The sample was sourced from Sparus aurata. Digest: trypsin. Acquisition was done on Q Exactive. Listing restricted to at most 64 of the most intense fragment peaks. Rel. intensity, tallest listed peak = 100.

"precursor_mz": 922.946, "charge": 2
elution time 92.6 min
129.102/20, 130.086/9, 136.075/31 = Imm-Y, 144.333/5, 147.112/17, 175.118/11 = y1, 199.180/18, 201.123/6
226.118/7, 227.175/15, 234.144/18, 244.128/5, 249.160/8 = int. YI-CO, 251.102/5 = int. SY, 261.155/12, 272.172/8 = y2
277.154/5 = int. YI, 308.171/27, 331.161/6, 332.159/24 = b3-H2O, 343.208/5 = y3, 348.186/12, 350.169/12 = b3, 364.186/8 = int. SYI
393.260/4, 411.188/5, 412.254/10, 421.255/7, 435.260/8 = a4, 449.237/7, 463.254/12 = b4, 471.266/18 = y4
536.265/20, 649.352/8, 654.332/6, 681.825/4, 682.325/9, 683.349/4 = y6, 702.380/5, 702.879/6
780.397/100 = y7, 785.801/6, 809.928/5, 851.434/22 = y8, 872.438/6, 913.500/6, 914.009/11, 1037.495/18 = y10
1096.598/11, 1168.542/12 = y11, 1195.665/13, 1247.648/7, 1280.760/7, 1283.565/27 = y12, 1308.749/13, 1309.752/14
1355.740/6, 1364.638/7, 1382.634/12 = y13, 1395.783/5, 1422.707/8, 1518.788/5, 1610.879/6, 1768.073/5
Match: VSYIVDMDAAPPDQAPR, very strong
Modifications: none | Backbone bonds with an ion: 12 of 16 | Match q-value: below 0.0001 | Protein: Insulin-like growth factor 2 mRNA binding protein 2a (IGF2BP2, A0A671Z1L5) | Residues: 151-167 | Taxon: Sparus aurata | Observed mass: 1843.877 Da | Order not fixed by the main ion series: V1-Y3, D8-A9, P12-D13